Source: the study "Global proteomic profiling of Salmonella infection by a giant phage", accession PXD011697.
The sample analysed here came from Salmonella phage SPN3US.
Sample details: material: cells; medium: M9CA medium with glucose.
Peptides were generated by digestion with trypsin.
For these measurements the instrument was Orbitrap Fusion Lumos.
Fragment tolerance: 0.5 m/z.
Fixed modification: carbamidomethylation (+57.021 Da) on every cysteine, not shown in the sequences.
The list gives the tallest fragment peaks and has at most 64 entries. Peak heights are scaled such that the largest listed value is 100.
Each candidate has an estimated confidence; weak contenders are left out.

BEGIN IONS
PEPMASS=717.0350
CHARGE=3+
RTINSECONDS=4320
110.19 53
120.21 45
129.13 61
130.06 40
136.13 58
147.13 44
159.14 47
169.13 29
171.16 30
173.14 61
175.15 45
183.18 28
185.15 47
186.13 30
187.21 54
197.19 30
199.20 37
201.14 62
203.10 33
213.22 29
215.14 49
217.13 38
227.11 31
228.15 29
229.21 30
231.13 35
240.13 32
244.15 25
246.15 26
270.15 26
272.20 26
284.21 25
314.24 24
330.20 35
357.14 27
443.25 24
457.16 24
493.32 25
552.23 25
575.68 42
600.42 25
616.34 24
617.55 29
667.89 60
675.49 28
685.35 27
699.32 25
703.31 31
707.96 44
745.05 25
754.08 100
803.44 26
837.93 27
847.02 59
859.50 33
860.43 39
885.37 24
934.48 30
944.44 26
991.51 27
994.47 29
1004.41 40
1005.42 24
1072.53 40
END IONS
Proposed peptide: [Gln->pyro-Glu]-QQGCWATAIRPPTVPVGTAR [0.99]
Modified residues: cyclisation to pyroglutamate on the N-terminus
Mass error: -3.1 ppm
Share of listed intensity explained: 26%
Cleavages seen: 11 of 19
Fragment assignments:
159.14  imm W
175.15  y1
240.13  b2
246.15  y2
457.16  b4
575.68  y11++
600.42  y6
667.89  y13++
675.49  b12++
699.32  y7
745.05  y15-H2O++
754.08  y15++
837.93  y16-H2O++
847.02  y16++
994.47  y10